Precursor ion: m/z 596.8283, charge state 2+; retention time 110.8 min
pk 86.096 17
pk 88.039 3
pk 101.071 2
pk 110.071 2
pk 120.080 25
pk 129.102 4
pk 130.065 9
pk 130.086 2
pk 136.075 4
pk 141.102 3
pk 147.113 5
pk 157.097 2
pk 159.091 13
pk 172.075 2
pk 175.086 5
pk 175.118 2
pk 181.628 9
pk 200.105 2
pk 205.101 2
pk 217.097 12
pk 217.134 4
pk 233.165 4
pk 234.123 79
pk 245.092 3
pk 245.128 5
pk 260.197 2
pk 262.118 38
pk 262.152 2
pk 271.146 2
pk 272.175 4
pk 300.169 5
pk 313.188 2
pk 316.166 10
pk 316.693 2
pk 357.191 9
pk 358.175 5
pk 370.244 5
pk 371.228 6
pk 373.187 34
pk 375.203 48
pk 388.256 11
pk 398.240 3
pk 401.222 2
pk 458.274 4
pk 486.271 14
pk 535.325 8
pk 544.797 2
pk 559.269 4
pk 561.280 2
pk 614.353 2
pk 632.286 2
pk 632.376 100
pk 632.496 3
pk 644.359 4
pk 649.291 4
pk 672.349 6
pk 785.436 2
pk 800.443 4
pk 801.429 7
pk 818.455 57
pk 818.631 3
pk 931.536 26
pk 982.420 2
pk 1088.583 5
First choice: NFLWPFQLK
How sure: very strong
PTMs: none
Calculated monoisotopic mass: 1191.6441 Da
Error: -1.7 ppm
Matched intensity: 81%
Cleavages seen: 7 of 8
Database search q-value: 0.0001
Measured neutral mass: 1191.642 Da
Order taken from the database: N1-F2
Matched peaks:
mz,ion
147.113,y1+
260.197,y2+
388.256,y3+
535.325,y4+
632.376,y5+
316.693,y5++
818.455,y6+
931.536,y7+
262.118,b2+
375.203,b3+
561.280,b4+
129.102,y1-H2O+
130.086,y1-NH3+
370.244,y3-H2O+
371.228,y3-NH3+
801.429,y6-NH3+
401.222,y6-NH3++
245.092,b2-NH3+
357.191,b3-H2O+
358.175,b3-NH3+
234.123,a2+
217.134,int. PF-CO
245.128,int. PF
272.175,int. LW-CO
300.169,int. LW
373.187,int. PFQ
486.271,int. PFQL
559.269,int. WPFQ
86.096,imm L/I
101.071,imm Q
120.080,imm F
159.091,imm W

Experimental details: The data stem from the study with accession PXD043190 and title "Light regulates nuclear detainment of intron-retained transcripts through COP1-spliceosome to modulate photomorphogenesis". Sample origin: Arabidopsis thaliana. Experimental condition: genotype: DCS3 overexpression (HA tag); treatment: immunoprecipitation bait DCS3 (HA tag). The digesting enzyme was trypsin. Mass spectrometer: Orbitrap Fusion. Fragmentation method: HCD.